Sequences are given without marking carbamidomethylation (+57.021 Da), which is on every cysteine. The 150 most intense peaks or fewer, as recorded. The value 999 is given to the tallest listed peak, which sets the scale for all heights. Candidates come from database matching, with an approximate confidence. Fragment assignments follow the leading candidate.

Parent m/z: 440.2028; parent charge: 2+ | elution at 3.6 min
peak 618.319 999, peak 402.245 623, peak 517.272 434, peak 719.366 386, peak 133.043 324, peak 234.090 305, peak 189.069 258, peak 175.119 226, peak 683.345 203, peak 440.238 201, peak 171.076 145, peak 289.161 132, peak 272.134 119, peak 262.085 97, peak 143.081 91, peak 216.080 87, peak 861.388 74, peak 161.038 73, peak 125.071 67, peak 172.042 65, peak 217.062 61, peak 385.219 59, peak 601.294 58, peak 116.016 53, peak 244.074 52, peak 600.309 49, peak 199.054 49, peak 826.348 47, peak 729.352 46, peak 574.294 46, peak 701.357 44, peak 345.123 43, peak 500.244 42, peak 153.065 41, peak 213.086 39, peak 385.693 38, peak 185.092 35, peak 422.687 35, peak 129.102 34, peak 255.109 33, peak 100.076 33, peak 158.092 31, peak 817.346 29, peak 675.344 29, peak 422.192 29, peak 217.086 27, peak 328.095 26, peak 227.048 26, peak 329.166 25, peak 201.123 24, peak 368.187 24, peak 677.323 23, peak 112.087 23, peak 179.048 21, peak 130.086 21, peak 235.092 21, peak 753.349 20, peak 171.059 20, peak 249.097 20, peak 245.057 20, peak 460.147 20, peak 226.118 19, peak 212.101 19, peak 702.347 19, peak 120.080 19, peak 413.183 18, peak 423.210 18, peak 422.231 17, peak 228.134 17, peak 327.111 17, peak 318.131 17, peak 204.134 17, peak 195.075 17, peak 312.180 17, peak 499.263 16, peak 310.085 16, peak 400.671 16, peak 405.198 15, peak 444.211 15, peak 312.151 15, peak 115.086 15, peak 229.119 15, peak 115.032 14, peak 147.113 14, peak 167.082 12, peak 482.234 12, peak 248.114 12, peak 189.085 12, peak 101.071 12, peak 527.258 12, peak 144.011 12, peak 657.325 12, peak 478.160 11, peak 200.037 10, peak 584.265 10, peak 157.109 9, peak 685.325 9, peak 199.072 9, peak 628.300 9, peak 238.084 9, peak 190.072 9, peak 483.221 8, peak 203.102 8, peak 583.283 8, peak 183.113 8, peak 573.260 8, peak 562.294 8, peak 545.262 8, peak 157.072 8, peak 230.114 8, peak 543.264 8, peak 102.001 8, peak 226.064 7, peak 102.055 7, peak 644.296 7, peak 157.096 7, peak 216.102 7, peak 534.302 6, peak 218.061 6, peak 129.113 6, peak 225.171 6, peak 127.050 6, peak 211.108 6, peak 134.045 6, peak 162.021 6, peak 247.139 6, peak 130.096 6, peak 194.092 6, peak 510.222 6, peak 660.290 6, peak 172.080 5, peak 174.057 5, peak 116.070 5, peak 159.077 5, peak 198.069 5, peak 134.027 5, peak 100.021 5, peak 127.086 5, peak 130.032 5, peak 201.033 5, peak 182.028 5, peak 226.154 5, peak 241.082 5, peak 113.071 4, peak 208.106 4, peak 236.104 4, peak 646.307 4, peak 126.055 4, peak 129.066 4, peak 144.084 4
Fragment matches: 175.119 = y1 +R | 289.161 = y2 +N | 402.245 = y3 +L | 517.272 = y4 +D | 618.319 = y5 +T | 719.366 = y6 +T | 262.085 = b2 +CT | 478.160 = b4 +TD | 157.109 = y1-H2O | 158.092 = y1-NH3 | 272.134 = y2-NH3 | 385.219 = y3-NH3 | 499.263 = y4-H2O | 500.244 = y4-NH3 | 600.309 = y5-H2O | 601.294 = y5-NH3 | 701.357 = y6-H2O | 702.347 = y6-NH3 | 244.074 = b2-H2O | 345.123 = b3-H2O | 460.147 = b4-H2O | 133.043 = a1 | 234.090 = a2 | 185.092 = TT-H2O internal | 201.123 = DL-CO internal | 203.102 = TT internal | 228.134 = LN internal | 229.119 = DL internal | 318.131 = TTD internal | 444.211 = TDLN internal | 112.087 = imm. R-NH3 | 129.113 = imm. R | 134.045 = a1 iso1 | 235.092 = a2 iso1
Assignment: CTTDLNR
Match confidence: confident, 99%
Modifications: only the fixed ones
Calculated monoisotopic mass: 878.3916 Da
Mass error: -0.6 ppm
Cleavages seen: 6 of 6
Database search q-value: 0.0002
Neutral mass: 878.391 Da
Residues the ladder does not order: none

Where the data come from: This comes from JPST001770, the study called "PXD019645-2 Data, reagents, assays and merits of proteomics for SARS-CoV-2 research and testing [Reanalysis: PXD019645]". Enzymatic digestion was performed using trypsin. Tandem mass spectra were obtained on Orbitrap Fusion Lumos.